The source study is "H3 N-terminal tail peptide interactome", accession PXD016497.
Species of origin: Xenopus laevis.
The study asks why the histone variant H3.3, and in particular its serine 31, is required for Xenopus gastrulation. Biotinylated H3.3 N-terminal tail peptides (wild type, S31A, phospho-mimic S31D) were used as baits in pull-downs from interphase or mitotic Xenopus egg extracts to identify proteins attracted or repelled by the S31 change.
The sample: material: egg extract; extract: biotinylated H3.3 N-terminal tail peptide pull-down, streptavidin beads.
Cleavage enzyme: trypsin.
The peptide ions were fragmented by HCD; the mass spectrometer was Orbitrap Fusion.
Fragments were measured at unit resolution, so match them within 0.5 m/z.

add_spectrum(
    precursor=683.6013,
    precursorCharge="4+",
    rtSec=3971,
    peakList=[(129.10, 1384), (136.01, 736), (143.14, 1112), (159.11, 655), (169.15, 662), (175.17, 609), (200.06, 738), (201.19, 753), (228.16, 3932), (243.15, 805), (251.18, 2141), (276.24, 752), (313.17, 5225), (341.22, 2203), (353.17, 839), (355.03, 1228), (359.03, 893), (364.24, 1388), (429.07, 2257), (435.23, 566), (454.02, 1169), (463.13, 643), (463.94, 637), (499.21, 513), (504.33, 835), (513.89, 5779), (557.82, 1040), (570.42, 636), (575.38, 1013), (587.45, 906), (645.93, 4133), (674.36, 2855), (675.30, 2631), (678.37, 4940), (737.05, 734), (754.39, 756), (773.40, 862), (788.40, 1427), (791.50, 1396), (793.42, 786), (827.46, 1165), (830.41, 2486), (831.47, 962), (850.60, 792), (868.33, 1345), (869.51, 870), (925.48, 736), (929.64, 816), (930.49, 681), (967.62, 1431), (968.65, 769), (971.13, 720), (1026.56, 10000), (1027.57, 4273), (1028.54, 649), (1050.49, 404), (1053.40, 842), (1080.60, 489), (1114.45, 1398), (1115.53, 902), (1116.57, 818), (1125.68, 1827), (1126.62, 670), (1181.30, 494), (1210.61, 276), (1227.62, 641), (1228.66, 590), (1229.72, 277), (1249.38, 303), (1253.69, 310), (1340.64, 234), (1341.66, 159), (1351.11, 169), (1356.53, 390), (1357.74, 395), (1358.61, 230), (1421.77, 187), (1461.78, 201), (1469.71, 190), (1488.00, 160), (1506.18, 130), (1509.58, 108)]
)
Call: LHIAQDINQDNLELFVNSYNSRK 0.99
Modified residues: none | Chemical formula: C119H187N35O39 | Monoisotopic mass: 2730.3725 Da | Matched intensity: 24% | Cleavages seen: 12 of 22 | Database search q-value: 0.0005 | Observed mass: 2730.376 Da
Fragment annotation:
y4+: 504.33
y6+: 754.39
y7+: 868.33
y8+: 967.62
y9++: 557.82
y10+: 1227.62
y12+: 1469.71
y16++: 971.13
b2+: 251.18
b3+: 364.24
b4+: 435.23
b6+: 678.37
b7+: 791.50
y1-H2O+: 129.10
y10-NH3+: 1210.61
b7-H2O+: 773.40
b12-H2O+: 1357.74
y9+ or b19++: 1114.45
immonium Y: 136.01
y7+ iso1: 869.51
y8+ iso1: 968.65
y10+ iso1: 1228.66
b12-H2O+ iso1: 1358.61